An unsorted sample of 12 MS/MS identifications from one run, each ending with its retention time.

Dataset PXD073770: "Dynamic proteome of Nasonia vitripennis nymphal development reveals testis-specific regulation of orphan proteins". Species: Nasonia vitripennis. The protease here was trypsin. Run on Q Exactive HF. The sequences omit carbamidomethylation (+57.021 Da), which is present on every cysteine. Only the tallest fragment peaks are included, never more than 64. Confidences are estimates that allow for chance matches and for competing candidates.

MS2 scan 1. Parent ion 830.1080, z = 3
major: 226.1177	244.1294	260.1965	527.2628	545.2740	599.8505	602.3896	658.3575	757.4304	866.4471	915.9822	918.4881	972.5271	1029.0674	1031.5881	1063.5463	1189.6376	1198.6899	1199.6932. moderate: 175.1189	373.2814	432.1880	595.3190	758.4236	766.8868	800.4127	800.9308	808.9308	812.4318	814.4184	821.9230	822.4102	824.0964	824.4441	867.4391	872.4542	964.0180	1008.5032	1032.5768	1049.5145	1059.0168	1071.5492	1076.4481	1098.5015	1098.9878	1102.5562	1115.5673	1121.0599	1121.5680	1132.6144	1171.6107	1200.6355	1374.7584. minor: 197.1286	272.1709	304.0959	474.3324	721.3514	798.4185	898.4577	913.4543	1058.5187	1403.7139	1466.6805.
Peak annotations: 244.1294 int(DK); 260.1965 y2; 304.0959 b3; 373.2814 y3; 432.1880 b4; 474.3324 y4; 527.2628 b5-H2O; 545.2740 b5; 595.3190 y12++; 602.3896 y6; 658.3575 b6; 757.4304 b7; 800.4127 y16-NH3++; 808.9308 y16++; 814.4184 y8-NH3; 824.0964 precursor-H2O+++; 824.4441 precursor-NH3+++; 866.4471 y17++; 872.4542 b8; 915.9822 y18++; 918.4881 y9; 964.0180 y19-NH3++; 972.5271 y19++; 1029.0674 y20++; 1031.5881 y10; 1049.5145 b21-H2O++; 1058.5187 b21++; 1059.0168 b21++ isotope; 1132.6144 y11; 1171.6107 b23++; 1189.6376 y12; 1374.7584 y14
Best match: GMDKLIVDQNGKGTISNDGATILK
Match probability: 99%
tR = 54.5 min

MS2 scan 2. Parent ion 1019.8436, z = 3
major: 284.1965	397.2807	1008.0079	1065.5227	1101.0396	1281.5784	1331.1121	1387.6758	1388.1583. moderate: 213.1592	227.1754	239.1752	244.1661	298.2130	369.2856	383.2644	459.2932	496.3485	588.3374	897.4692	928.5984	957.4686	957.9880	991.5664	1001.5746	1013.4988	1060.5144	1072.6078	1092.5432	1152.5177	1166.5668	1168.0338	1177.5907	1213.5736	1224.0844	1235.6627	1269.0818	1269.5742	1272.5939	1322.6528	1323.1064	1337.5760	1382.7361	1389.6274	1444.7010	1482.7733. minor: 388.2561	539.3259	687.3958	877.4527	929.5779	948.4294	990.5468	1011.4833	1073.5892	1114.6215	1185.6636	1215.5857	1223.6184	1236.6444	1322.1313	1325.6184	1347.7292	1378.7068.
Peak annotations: 213.1592 int(LV); 227.1754 int(IL); 284.1965 b3; 298.2130 int(AIL); 369.2856 a4; 388.2561 y4; 397.2807 b4; 459.2932 y5; 496.3485 b5; 588.3374 y6; 687.3958 y7; 877.4527 y17++; 928.5984 y9; 957.4686 y18++; 1008.0079 y19++; 1065.5227 y20++; 1092.5432 y21-NH3++; 1101.0396 y21++; 1166.5668 y22++; 1185.6636 y12; 1224.0844 y23++; 1272.5939 y24-H2O++; 1281.5784 y24++; 1322.1313 y25-H2O++; 1331.1121 y25++; 1387.6758 y26++; 1482.7733 y14
Best match: VAILVDDMADTCGTICHAADKLVEAGALK
Match probability: 99%
tR = 81.3 min

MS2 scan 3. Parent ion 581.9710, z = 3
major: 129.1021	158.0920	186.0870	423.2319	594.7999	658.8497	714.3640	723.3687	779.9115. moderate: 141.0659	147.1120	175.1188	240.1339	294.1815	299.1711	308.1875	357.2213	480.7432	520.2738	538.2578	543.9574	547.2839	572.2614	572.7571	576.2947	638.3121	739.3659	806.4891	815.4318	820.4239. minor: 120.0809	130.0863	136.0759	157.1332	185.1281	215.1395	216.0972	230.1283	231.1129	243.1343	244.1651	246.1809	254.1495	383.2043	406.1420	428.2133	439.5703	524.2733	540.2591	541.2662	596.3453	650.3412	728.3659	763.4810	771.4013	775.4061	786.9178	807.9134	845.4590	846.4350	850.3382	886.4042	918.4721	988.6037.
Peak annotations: 157.1332 int(AI-CO); 158.0920 a2; 175.1188 y1; 185.1281 int(AI); 186.0870 b2; 243.1343 y4-NH3++; 299.1711 b3; 308.1875 y5++; 423.2319 y7++; 428.2133 b4; 480.7432 y8++; 520.2738 y13+++; 538.2578 y9++; 543.9574 y14+++; 576.2947 precursor-NH3+++; 594.7999 y10++; 650.3412 y11-NH3++; 658.8497 y11++; 714.3640 y12-H2O++; 723.3687 y12++; 771.4013 y13-NH3++; 779.9115 y13++; 815.4318 y14++; 845.4590 y7
Best match: NAIEKLDDTELNGRR
Match probability: 99%
tR = 33.7 min

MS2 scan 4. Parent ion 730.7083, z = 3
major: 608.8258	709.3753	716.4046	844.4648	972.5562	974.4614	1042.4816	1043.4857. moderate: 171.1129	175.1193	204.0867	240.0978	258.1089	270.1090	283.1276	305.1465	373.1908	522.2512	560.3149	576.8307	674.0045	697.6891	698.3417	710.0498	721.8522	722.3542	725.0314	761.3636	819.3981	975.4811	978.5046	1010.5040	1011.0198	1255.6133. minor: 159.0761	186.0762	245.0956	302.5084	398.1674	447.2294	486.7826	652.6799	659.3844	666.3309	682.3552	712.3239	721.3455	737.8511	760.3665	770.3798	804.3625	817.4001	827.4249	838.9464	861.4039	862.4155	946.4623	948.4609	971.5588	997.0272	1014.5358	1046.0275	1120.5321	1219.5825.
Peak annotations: 171.1129 b2; 175.1193 y1; 373.1908 int(PM(ox)K); 447.2294 y4; 486.7826 y9++; 560.3149 y5; 576.8307 y11-CH4SO++; 608.8258 y11++; 659.3844 y6; 674.0045 y19+++; 682.3552 y12++; 697.6891 y20+++; 709.3753 precursor-CH4SO+++; 716.4046 y7; 725.0314 precursor-NH3+++; 737.8511 b14++; 770.3798 b8; 827.4249 y8-NH3; 838.9464 y15++; 844.4648 y8; 972.5562 y9; 974.4614 b10; 978.5046 y19-CH4SO++; 1010.5040 y19++; 1046.0275 y20++
Best match: VAGGNDKQGFPM(ox)KQGVLTNGR
Match probability: 99%
tR = 26.1 min

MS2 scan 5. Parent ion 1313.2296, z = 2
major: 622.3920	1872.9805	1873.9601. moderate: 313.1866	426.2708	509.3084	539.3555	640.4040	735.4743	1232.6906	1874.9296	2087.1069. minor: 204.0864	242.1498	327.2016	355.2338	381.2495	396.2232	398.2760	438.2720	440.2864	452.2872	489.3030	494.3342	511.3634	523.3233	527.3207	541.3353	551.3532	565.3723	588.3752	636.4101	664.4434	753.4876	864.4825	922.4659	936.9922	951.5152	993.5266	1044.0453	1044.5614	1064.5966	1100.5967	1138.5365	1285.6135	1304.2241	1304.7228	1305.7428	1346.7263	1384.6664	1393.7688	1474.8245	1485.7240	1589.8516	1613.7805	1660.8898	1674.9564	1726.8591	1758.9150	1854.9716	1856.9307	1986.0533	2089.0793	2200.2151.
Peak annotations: 242.1498 b3; 313.1866 b4; 355.2338 int(VAAL); 396.2232 int(NPAL); 398.2760 a5; 426.2708 b5; 489.3030 y4; 511.3634 a6; 539.3555 b6; 588.3752 y5; 622.3920 b7-H2O; 640.4040 b7; 735.4743 b8-H2O; 753.4876 b8; 864.4825 y7; 936.9922 y17++; 951.5152 y8; 993.5266 y18++; 1044.0453 y19++; 1064.5966 y9; 1100.5967 y20++; 1232.6906 y11; 1304.2241 precursor-H2O++; 1304.7228 precursor-NH3++; 1346.7263 y12; 1393.7688 b14; 1474.8245 y13; 1589.8516 y14; 1660.8898 y15; 1674.9564 b17; 1854.9716 y17-H2O; 1872.9805 y17; 1986.0533 y18; 2087.1069 y19
Best match: AVAALLTIPDADKNPALSEFVTQIK
Match probability: 99%
tR = 83.5 min

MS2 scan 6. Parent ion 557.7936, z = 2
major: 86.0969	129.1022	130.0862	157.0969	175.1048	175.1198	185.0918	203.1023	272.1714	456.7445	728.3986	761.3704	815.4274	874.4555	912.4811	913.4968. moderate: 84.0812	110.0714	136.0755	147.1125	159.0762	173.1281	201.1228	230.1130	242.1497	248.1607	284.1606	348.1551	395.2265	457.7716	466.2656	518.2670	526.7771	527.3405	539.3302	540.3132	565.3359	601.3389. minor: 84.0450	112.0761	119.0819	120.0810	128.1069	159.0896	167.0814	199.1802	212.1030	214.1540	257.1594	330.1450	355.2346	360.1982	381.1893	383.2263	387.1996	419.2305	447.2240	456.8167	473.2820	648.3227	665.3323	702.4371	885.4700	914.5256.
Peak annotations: 84.0812 imm(K-NH3); 120.0810 imm(F); 129.1022 y1-H2O; 130.0862 y1-NH3; 136.0755 imm(Y); 147.1125 y1; 175.1048 a2; 185.0918 b2-H2O; 203.1023 b2; 248.1607 y2; 330.1450 int(PSY-H2O); 348.1551 int(PSY); 395.2265 y3; 419.2305 int(VAFT); 447.2240 int(PSYV); 456.7445 y8++; 466.2656 y4; 565.3359 y5; 665.3323 int(PSYVAF); 728.3986 y6; 815.4274 y7; 912.4811 y8
Best match: TTPSYVAFTK
Match probability: 99%
tR = 44.9 min

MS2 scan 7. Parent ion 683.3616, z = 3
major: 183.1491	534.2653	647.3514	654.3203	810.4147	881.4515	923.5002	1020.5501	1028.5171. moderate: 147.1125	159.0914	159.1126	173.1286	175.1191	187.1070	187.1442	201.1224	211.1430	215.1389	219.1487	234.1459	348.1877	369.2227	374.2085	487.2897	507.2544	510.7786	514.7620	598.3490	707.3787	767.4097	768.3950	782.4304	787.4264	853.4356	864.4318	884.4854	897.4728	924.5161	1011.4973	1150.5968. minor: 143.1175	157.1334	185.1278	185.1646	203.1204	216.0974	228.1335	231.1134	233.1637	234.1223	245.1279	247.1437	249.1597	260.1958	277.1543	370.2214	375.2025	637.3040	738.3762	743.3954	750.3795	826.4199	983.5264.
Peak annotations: 147.1125 y1; 159.0914 imm(W); 183.1491 int(PI-CO); 211.1430 int(PI); 216.0974 int(SQ); 228.1335 int(IN); 234.1459 y2; 245.1279 b4-H2O++; 249.1597 int(IY-CO); 277.1543 int(IY); 348.1877 y3; 374.2085 int(PIY); 375.2025 b6-H2O++; 487.2897 int(PIYL); 507.2544 b4; 510.7786 y8++; 514.7620 b8++; 534.2653 y4; 637.3040 b5-NH3; 647.3514 y5; 654.3203 b5; 750.3795 b6-NH3; 767.4097 b6; 810.4147 y6; 864.4318 b7-NH3; 881.4515 b7; 923.5002 y7; 1011.4973 b8-NH3; 1020.5501 y8; 1028.5171 b8; 1150.5968 y9-NH3
Best match: KYSQFINFPIYLWNSK
Match probability: 99%
tR = 82.7 min

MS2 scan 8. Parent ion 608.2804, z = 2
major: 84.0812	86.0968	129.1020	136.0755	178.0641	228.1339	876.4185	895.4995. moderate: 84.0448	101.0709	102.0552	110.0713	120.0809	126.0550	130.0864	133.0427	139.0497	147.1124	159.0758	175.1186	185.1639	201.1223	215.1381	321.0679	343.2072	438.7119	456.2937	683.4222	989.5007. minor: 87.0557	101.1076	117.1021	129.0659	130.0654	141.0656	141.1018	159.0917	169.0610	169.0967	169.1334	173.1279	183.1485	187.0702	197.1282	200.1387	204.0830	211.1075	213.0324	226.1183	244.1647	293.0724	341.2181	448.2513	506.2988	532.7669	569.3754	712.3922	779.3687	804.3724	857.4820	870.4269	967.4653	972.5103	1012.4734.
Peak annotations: 86.0968 imm(L/I); 87.0557 imm(N); 133.0427 a1; 175.1186 y1; 293.0724 a2; 321.0679 b2; 341.2181 int(NIL); 343.2072 y3; 448.2513 y8++; 456.2937 y4; 569.3754 y5; 683.4222 y6; 895.4995 y8
Best match: CCPDNILPAR
Match probability: 90%
tR = 41.1 min

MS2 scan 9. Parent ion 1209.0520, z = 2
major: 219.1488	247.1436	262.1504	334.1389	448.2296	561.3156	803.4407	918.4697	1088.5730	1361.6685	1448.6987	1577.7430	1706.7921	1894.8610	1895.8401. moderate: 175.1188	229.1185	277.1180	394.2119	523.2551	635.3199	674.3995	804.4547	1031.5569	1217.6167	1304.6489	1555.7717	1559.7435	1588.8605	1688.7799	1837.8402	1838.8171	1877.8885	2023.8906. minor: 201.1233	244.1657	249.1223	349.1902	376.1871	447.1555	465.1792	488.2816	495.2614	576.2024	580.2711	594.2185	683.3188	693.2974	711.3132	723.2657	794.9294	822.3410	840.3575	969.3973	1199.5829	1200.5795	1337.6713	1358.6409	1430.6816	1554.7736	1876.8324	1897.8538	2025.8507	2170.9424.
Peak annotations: 175.1188 y1; 201.1233 int(LD-CO); 219.1488 a2; 229.1185 int(LD); 247.1436 b2; 249.1223 int(FE-CO); 262.1504 y2; 277.1180 int(FE); 334.1389 int(FEG); 376.1871 int(VFE); 394.2119 b3; 447.1555 int(EGME); 448.2296 y3; 465.1792 int(FEGM); 495.2614 a4; 523.2551 b4; 561.3156 y4; 580.2711 b5; 674.3995 y5; 683.3188 a6; 711.3132 b6; 803.4407 y6; 822.3410 b7-H2O; 840.3575 b7; 918.4697 y7; 969.3973 b8; 1031.5569 y8; 1088.5730 y9; 1200.5795 y10-NH3; 1217.6167 y10; 1304.6489 y11; 1361.6685 y12; 1430.6816 y13-H2O; 1448.6987 y13; 1559.7435 y14-H2O; 1577.7430 y14; 1688.7799 y15-H2O; 1706.7921 y15; 1837.8402 y16; 1876.8324 y17-H2O; 1894.8610 y17; 2023.8906 y18; 2170.9424 y19
Best match: FVFEGMEESGSEGLDELLWSR
Match probability: 99%
tR = 87.7 min

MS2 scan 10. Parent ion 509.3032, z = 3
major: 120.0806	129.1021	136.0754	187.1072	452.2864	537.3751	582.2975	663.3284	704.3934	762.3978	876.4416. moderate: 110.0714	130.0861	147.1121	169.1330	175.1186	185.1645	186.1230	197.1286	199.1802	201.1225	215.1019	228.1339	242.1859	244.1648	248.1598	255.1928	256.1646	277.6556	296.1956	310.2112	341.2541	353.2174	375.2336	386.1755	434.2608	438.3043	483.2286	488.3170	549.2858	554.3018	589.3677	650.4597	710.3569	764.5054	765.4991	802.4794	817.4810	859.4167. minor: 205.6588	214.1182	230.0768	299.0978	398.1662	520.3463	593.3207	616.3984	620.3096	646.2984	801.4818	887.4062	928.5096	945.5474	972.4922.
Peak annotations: 129.1021 y1-H2O; 130.0861 y1-NH3; 147.1121 y1; 242.1859 b2; 248.1598 y2; 296.1956 int(VPV); 310.2112 int(PVI); 341.2541 b3; 434.2608 y4; 438.3043 b4; 520.3463 b5-NH3; 537.3751 b5; 549.2858 y5; 593.3207 y11++; 646.2984 y6-NH3; 650.4597 b6; 663.3284 y6; 762.3978 y7; 764.5054 b7; 859.4167 y8-NH3; 876.4416 y8; 972.4922 y9-NH3
Best match: LKVPVINVNDSVTK
Match probability: 99%
Apparently also in the isolation window: NRDPVQLDTLSLR, charge 3, m/z 509.61; its peaks: 175.1186 y1; 375.2336 y3; 386.1755 b3; 483.2286 b4; 488.3170 y4; 582.2975 b5; 589.3677 y5; 704.3934 y6; 710.3569 b6; 817.4810 y7
tR = 53.8 min

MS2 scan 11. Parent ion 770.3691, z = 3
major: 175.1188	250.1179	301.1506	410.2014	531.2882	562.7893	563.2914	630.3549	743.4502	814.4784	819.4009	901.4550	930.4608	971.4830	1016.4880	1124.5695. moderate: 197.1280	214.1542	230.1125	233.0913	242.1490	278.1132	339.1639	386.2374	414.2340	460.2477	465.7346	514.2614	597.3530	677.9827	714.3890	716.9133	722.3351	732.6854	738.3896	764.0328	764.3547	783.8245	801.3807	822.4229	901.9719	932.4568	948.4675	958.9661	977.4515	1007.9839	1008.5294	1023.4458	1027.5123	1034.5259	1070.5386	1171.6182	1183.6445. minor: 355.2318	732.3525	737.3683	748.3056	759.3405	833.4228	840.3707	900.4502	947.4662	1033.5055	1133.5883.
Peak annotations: 175.1188 y1; 242.1490 int(AGI); 250.1179 a2; 278.1132 b2; 355.2318 int(ALVA); 460.2477 y4; 514.2614 y5-NH3; 531.2882 y5; 630.3549 y6; 714.3890 y13++; 732.3525 y20+++; 748.3056 b13++; 764.3547 precursor-H2O+++; 783.8245 b14++; 814.4784 y8; 822.4229 y15++; 840.3707 b15++; 901.4550 y17++; 958.9661 y18++; 1007.9839 y19-NH3++; 1016.4880 y19++; 1171.6182 y11
Best match: NYDDGTTDKQYGHALVAGIDR
Match probability: 90%
Apparently also in the isolation window: EQVLVAVQNEPSAR, charge 2, m/z 770.41; its peaks: 801.3807 y7; 900.4502 y8; 971.4830 y9; 1183.6445 y11
tR = 45.3 min

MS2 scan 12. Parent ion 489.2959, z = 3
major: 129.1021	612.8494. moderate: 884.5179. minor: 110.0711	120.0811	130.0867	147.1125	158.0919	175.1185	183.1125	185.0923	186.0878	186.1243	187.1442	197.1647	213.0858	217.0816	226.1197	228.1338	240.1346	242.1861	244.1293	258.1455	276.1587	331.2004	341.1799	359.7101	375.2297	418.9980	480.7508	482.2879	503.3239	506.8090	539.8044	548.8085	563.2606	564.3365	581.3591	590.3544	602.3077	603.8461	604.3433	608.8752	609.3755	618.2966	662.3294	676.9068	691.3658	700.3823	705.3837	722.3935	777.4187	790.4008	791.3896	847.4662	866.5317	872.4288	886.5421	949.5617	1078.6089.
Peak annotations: 129.1021 y1-H2O; 130.0867 y1-NH3; 147.1125 y1; 242.1861 b2; 258.1455 y2-H2O; 276.1587 y2; 331.2004 b6-H2O++; 375.2297 y3; 482.2879 b9++; 503.3239 y4; 506.8090 y9++; 603.8461 y11-H2O++; 604.3433 y11-NH3++; 609.3755 int(PNGIKV); 612.8494 y11++; 676.9068 y12++; 884.5179 y8
Best match: IKPDKPNGIKVEK
Match probability: 99%
tR = 15.4 min